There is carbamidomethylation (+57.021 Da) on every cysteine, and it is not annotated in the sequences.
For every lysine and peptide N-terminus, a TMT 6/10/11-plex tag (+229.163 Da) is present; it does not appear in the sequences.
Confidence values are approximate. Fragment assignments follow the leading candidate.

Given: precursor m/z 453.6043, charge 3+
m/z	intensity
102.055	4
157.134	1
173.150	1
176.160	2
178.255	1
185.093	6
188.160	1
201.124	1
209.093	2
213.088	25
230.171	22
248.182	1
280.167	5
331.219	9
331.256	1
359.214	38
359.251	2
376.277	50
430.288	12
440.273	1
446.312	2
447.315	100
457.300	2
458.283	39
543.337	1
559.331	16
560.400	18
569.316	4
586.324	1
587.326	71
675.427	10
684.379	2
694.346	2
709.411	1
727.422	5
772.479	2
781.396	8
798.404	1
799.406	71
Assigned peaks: y1+ (376.28); y2+ (447.32); y3+ (560.40); y4+ (675.43); y5+ (772.48); b1+ (359.21); b2+ (458.28); b3+ (587.33); b4+ (684.38); b5+ (799.41); y1-NH3+ (359.25); b2-H2O+ (440.27); b3-H2O+ (569.32); b5-H2O+ (781.40); a1+ (331.22); a2+ (430.29); a3+ (559.33); internal PD-CO (185.09); internal PD (213.09); immonium E (102.06); intact tag (230.17)
First choice: EVEPDIAK
Estimated confidence: 99%
Alternatives: none
Modifications: only the fixed ones; Theoretical neutral mass: 1357.7859 Da; Backbone bonds with an ion: 7 of 7; Source protein: 4Fe-4S ferredoxin-type domain-containing protein (Dhaf_2910, B8FYL0); Organism: Desulfitobacterium hafniense

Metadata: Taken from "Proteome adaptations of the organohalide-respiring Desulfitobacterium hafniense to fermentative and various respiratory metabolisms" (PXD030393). Organism of origin: Desulfitobacterium hafniense DCB-2. Conditions of this sample: strain: DCB-2; material: cells; extract: OFF-Gel peptide fraction; fraction: 01. Proteolytic enzyme: trypsin. Fragmentation by HCD; spectra measured on Orbitrap Fusion Lumos.